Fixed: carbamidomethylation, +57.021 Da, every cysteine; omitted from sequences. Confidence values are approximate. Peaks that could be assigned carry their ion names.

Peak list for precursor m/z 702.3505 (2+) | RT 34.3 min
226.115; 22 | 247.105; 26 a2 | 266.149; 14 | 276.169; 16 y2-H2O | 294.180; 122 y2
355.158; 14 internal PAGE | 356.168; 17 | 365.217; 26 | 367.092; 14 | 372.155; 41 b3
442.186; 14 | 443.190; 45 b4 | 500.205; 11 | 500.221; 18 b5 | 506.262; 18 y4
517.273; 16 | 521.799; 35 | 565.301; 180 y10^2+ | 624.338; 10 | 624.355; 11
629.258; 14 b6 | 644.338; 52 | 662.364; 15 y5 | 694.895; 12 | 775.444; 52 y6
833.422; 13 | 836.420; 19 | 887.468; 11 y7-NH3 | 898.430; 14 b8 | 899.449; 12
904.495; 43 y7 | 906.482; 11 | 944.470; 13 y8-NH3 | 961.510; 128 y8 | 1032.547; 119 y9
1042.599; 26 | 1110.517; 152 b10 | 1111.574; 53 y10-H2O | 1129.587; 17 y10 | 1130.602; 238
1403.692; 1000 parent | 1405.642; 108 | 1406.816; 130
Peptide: (-17.03)-QYPAGEIRPDFK
Confidence in the match: 99%
Chemical formula: C65H94N16O19 | Calculated monoisotopic mass: 1402.6881 Da | Matched intensity: 72% | From protein: Conserved hypothetical membrane protein (CCNA_03532, A0A0H3CDJ6) | Organism: Caulobacter vibrioides | Measured neutral mass: 1402.686 Da | Residues the ladder does not order: Q1-Y2, P9-D10, F11-K12

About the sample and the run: The sample was obtained from Caulobacter vibrioides NA1000. Sample conditions: strain: NA1000; material: whole cells. The proteins were cleaved with trypsin. Note that the instrument was timsTOF Pro.